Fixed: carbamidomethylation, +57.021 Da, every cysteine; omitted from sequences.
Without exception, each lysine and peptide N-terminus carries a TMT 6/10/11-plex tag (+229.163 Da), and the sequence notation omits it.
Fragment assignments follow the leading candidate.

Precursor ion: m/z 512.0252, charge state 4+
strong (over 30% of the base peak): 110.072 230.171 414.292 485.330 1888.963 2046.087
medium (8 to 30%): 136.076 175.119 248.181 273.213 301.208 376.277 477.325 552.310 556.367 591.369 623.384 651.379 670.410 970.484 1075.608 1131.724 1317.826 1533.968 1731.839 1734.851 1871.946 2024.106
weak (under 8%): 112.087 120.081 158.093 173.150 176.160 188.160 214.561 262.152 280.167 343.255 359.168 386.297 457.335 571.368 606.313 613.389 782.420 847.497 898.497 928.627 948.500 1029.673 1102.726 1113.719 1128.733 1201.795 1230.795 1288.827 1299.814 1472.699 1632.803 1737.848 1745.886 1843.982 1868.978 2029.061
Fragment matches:
  175.119 y1 +R
  262.152 y2 +S
  847.497 y5 +KNN
  1075.608 y7 +VE
  301.208 b1 +A
  414.292 b2 +L
  485.330 b3 +A
  556.367 b4 +A
  613.389 b5 +G
  670.410 b6 +G
  970.484 b8 +YD(+21.98)
  158.093 y1-NH3
  359.168 y3-NH3
  1472.699 y11-NH3
  273.213 a1
  386.297 a2
  457.335 a3
  112.087 imm. R-NH3
  136.076 imm. Y
  230.171 tag ion
Top hit: ALAAGGYDVEKNNSR, carrying a sodium ion in place of a proton (+21.982 Da) at an undetermined site (0.90)
Protein match: Histone H1.5 (H1-5, P16401)
Residues: 68-82
Taxon: Homo sapiens

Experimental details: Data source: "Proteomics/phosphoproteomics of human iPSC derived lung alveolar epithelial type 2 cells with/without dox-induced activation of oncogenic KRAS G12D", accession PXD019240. The analysed material came from Homo sapiens. Conditions of this sample: strain: iPSC line with NKX2-1 GFP and SFTPC tdTomato reporters; material: iPSC-derived alveolar epithelial type 2 cells; genotype: doxycycline-inducible KRAS G12D in AAVS1; extract: whole proteome; tmt mix: doxycycline vs vehicle. Protease: trypsin. Measured on Q Exactive HF-X. The software merged each recognised isotope cluster into one peak at charge 1.